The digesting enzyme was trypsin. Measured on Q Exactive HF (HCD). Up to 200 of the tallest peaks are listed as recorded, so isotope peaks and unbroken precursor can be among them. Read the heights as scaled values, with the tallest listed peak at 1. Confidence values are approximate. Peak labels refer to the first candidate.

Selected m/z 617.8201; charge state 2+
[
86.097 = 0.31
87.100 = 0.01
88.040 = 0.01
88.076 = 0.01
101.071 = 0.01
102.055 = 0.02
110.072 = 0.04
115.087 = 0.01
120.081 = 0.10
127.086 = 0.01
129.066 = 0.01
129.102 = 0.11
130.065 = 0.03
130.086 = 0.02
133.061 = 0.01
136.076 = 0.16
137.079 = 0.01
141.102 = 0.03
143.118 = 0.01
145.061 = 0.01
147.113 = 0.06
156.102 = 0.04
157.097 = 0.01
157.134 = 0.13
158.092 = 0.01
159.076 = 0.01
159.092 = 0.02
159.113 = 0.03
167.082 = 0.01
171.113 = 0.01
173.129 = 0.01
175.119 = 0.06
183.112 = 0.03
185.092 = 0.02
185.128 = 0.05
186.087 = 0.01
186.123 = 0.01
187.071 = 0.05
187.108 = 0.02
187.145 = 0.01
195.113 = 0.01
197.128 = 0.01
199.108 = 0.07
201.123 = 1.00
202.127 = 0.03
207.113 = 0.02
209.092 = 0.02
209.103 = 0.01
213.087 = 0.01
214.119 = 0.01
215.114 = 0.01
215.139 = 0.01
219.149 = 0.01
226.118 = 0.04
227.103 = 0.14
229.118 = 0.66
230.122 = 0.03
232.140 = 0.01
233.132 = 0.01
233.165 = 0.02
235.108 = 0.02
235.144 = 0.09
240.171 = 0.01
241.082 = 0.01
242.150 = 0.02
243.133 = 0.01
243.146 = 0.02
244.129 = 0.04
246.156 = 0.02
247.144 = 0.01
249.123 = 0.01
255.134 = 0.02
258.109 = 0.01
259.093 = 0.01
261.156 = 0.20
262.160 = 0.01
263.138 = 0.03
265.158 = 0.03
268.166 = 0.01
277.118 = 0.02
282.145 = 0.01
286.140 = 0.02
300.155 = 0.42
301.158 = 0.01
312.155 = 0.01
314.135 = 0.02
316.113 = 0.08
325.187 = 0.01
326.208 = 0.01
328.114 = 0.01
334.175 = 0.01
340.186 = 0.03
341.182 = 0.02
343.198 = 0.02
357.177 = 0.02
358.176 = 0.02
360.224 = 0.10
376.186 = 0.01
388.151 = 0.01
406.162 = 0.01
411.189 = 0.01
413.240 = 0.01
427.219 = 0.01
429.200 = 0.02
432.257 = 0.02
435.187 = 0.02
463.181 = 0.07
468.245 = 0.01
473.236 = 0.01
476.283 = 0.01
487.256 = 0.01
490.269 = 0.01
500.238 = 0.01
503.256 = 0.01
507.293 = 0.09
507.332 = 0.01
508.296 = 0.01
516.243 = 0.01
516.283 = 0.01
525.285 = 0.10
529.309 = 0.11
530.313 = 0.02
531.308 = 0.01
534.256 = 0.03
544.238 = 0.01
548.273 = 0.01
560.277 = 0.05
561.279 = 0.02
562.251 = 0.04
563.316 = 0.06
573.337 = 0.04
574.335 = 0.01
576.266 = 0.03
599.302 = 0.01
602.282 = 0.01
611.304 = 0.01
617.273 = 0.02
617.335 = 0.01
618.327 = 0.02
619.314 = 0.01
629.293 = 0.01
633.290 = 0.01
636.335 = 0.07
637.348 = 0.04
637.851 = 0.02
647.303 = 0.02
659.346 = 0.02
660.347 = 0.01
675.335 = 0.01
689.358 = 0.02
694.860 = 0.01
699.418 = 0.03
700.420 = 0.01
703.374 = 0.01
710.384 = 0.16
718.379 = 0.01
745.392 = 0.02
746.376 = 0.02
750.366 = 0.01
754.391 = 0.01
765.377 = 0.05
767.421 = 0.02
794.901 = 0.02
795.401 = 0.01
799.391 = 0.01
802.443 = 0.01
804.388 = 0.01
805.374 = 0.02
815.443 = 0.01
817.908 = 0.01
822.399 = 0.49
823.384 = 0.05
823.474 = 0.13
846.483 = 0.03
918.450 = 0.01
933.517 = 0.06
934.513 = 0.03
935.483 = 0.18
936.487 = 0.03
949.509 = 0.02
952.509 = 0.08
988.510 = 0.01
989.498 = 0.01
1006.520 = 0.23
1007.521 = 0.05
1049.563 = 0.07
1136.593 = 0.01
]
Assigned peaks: 147.113 is y1 +K, 261.156 is y2 +N, 360.224 is y3 +V, 507.293 is y4 +F, 636.335 is y5 +E, 765.377 is y6 +E, 822.399 is y7 +G, 935.483 is y8 +L, 468.245 is y8++, 1006.520 is y9 +A, 229.118 is b2 +DI, 300.155 is b3 +A, 413.240 is b4 +L, 599.302 is b6 +GE, 129.102 is y1-H2O, 130.086 is y1-NH3, 243.146 is y2-H2O, 244.129 is y2-NH3, 343.198 is y3-NH3, 490.269 is y4-NH3, 804.388 is y7-H2O, 805.374 is y7-NH3, 918.450 is y8-NH3, 988.510 is y9-H2O, 989.498 is y9-NH3, 282.145 is b3-H2O, 88.040 is a1, 201.123 is a2, 143.118 is int. LG-CO, 157.134 is int. IA-CO, 159.076 is int. GE-CO, 171.113 is int. LG, 185.128 is int. IA, 186.123 is int. VN-CO, 187.071 is int. GE, 214.119 is int. VN, 219.149 is int. FV-CO, 241.082 is int. EE-H2O, 242.150 is int. ALG, 247.144 is int. FV, 249.123 is int. EF-CO, 259.093 is int. EE, 277.118 is int. EF, 316.113 is int. GEE, 358.176 is int. EFV-H2O, 376.186 is int. EFV, 388.151 is int. EEF-H2O, 406.162 is int. EEF, 429.200 is int. LGEE, 463.181 is int. GEEF, 86.097 is imm. L/I, 102.055 is imm. E, 120.081 is imm. F, 87.100 is imm. L/I M+1, 202.127 is a2 M+1, 230.122 is b2 M+1, 262.160 is y2 M+1, 301.158 is b3 M+1, 508.296 is y4 M+1, 936.487 is y8 M+1, 1007.521 is y9 M+1
First choice: DIALGEEFVNK
Probability correct: 0.99
Formula: C55H87N13O19; Monoisotopic mass: 1233.6241 Da; Backbone bonds with an ion: 9 of 10; Order not shown by the fragments: D1-I2